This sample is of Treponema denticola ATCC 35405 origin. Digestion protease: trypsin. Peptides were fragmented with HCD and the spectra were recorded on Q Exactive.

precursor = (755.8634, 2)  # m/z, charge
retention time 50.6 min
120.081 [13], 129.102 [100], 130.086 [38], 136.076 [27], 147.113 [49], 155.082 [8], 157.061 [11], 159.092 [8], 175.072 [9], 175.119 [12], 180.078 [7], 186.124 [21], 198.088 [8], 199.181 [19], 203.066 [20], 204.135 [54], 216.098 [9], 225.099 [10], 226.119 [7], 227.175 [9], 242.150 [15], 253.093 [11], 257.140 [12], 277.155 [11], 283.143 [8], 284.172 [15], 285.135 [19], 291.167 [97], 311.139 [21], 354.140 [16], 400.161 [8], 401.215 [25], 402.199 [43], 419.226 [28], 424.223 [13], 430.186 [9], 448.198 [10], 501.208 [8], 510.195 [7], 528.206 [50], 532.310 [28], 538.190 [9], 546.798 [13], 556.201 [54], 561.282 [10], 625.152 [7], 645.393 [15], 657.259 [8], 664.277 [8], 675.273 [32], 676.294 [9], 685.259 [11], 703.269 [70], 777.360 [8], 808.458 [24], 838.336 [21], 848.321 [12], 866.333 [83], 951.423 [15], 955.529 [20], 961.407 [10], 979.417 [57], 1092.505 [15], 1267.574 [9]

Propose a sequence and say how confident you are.
SDTDHFYIIQSGK
How sure: 0.99
Other contenders: none in contention

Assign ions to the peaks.
147.11 y1, 204.14 y2, 291.17 y3, 419.23 y4, 532.31 y5, 645.39 y6, 808.46 y7, 955.53 y8, 546.80 y9++, 203.07 b2, 556.20 b5, 703.27 b6, 866.33 b7, 979.42 b8, 1092.51 b9, 129.10 y1-H2O, 130.09 y1-NH3, 186.12 y2-H2O, 401.22 y4-H2O, 402.20 y4-NH3, 538.19 b5-H2O, 685.26 b6-H2O, 848.32 b7-H2O, 961.41 b8-H2O, 175.07 a2, 528.21 a5, 675.27 a6, 838.34 a7, 951.42 a8, 198.09 internal-QS-H2O, 199.18 internal-II-CO, 216.10 internal-QS, 225.10 internal-DH-CO, 227.18 internal-II, 242.15 internal-IQ, 253.09 internal-DH, 257.14 internal-HF-CO, 277.16 internal-YI, 283.14 internal-FY-CO, 285.14 internal-HF, 311.14 internal-FY, 354.14 internal-TDH, 400.16 internal-DHF, 424.22 internal-FYI, 448.20 internal-HFY, 501.21 internal-TDHF, 561.28 internal-HFYI, 120.08 immonium F, 136.08 immonium Y

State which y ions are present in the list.
y1, y2, y3, y4, y5, y6, y7, y8 and y9.

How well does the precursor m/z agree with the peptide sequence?
The calculated m/z is 755.8623, so the error is +1.5 ppm.

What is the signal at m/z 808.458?
m/z 808.458, ion y7, the last 7 residues (YIIQSGK), charge 1+.